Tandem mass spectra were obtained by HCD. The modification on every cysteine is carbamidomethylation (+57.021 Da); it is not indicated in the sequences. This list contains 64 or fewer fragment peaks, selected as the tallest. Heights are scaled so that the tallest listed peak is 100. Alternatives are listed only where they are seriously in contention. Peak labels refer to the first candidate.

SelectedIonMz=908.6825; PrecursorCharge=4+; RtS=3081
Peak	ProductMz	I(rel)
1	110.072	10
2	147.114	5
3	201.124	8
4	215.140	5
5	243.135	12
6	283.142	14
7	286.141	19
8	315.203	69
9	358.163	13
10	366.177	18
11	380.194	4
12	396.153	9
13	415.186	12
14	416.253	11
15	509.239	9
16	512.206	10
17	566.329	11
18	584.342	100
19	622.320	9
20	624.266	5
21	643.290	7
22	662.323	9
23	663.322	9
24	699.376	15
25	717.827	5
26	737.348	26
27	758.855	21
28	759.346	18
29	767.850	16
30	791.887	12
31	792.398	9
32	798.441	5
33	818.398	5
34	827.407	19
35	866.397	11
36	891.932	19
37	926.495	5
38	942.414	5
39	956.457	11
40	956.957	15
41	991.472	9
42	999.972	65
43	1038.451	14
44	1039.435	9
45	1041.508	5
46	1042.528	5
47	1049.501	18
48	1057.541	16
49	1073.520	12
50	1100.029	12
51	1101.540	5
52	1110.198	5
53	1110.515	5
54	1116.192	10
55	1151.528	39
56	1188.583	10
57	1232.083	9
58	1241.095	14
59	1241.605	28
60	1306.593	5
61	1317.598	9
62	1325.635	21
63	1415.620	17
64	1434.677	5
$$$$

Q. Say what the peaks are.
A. 110.072 [imm(H)], 147.114 [y1], 201.124 [y2-NH3], 215.140 [int(LE-CO)], 243.135 [int(LE)], 283.142 [int(PGQ)], 286.141 [b3], 315.203 [y3], 358.163 [int(DLE)], 380.194 [int(EHL)], 396.153 [int(EEH)], 415.186 [b4], 416.253 [y4], 509.239 [int(LEEH)], 512.206 [b5-H2O], 566.329 [y6-H2O], 584.342 [y6], 643.290 [b6], 663.322 [y12++], 699.376 [y7], 758.855 [b14-H2O++], 759.346 [b14-NH3++], 767.850 [b14++], 791.887 [y15++], 798.441 [y8], 818.398 [y16-H2O++], 827.407 [y16++], 891.932 [y17++], 926.495 [y9], 956.457 [y18++], 956.957 [y18++ iso1], 991.472 [y19-NH3++], 999.972 [y19++], 1038.451 [b9], 1049.501 [y20++], 1057.541 [y10], 1100.029 [y21++], 1116.192 [y31+++], 1151.528 [b10], 1188.583 [y11], 1232.083 [y24-H2O++], 1241.095 [y24++], 1241.605 [y24++ iso1], 1325.635 [y12]

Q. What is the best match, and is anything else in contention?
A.
* GDLEDLEEHLPGQTVSEEATGVHMMQVDPATPAK 99%

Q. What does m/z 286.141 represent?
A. Identity of m/z 286.141: b3 - the first 3 residues (GDL), charge 1+.